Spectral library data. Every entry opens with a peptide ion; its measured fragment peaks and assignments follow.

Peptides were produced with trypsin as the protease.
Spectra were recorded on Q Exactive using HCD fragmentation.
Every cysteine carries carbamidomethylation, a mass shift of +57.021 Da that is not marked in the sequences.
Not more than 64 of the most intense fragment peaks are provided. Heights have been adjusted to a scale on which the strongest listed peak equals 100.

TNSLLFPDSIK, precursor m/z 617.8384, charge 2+
102.055 9
107.049 8
109.542 7
110.072 7
120.081 17 immonium F
125.689 7
129.066 19
129.103 15 y1-H2O
130.064 9
132.082 8
136.076 15
147.112 16 y1
159.092 17
163.112 46
171.076 8
173.129 7
175.119 12
178.053 16
181.061 8
183.149 7
183.514 7
197.545 7
198.087 7 b2-H2O
199.071 10 b2-NH3
210.025 69
216.098 43 b2
226.118 9
242.151 7
282.110 10 int PDS-H2O
285.120 26 b3-H2O
300.118 13 int PDS
303.130 29 b3
315.168 8 int NSL
347.229 11 y3
370.211 8
371.193 21
380.197 10
398.206 12 b4-H2O
541.295 9 y5-H2O
559.308 100 y5
560.302 11
638.392 12
706.375 67 y6
745.870 8
819.458 44 y7
932.542 20 y8
1019.570 31 y9
1247.589 8
Estimated probability: 0.99

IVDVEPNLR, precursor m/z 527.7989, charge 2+
102.055 3 immonium E
110.072 6
117.103 3
120.081 4
129.102 5
130.088 2
136.076 18
175.119 11 y1
178.053 6
183.149 3
185.165 63 a2
187.107 6 int VD-CO
187.145 2
197.129 2
201.123 4 int VE-CO
207.113 9
210.025 5
211.010 3
211.108 3 int VE-H2O
213.160 16 b2
215.103 5 int VD
228.134 8
229.119 3 int VE
235.105 14
244.166 6
246.127 3
251.103 3
279.100 2
288.205 3 y2
301.188 6
305.195 10
310.188 2
314.171 2 int VDV
323.137 2
325.188 2 int PNL
328.185 14 b3
338.184 3
339.185 4
353.721 9
387.711 3
388.213 10
464.254 6
472.326 8
482.274 11 y4-NH3
499.299 41 y4
581.308 3
609.382 7
628.340 17 y5
630.376 2
677.361 4
678.363 11
706.437 26
714.347 6
727.411 27 y6
774.416 3
775.409 7
824.433 4 y7-H2O
825.406 3 y7-NH3
827.436 12
828.427 3
842.437 100 y7
938.471 3
941.506 16 y8
955.490 2
Estimated probability: 0.99

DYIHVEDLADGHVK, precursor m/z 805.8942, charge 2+
110.072 100 immonium H
120.081 8
129.103 11 y1-H2O
130.087 6 y1-NH3
136.076 5 immonium Y
147.114 6 y1
149.244 4
166.061 6
167.093 6 int GH-CO
178.053 20
187.144 7
195.088 8 int GH
209.140 16 int HV-CO
210.025 23
211.010 12
237.136 16 int HV
246.182 10 y2
251.103 17 a2
251.152 6 int IH
267.150 7
273.085 5
279.099 21 b2
383.241 5 y3
417.695 4
418.154 4
440.261 17 y4
487.719 10
501.246 9 a4
529.239 38 b4
530.250 9
555.291 7 y5
610.307 31 y11(2+)
626.327 5 y6
628.308 12 b5
669.310 13
683.313 6 b12(2+)
683.809 6 b12(2+) 13C
738.309 7
739.406 11 y7
780.352 8
798.358 8
837.370 12
838.386 5
854.437 6 y8
872.380 8 b7
897.431 6
965.458 6 y9-H2O
983.478 37 y9
985.469 6 b8
1056.484 5 b9
1082.547 30 y10
1171.521 7 b10
1191.560 9
1219.597 13 y11
1228.542 10 b11
1229.529 7
1410.683 4
Estimated probability: 0.99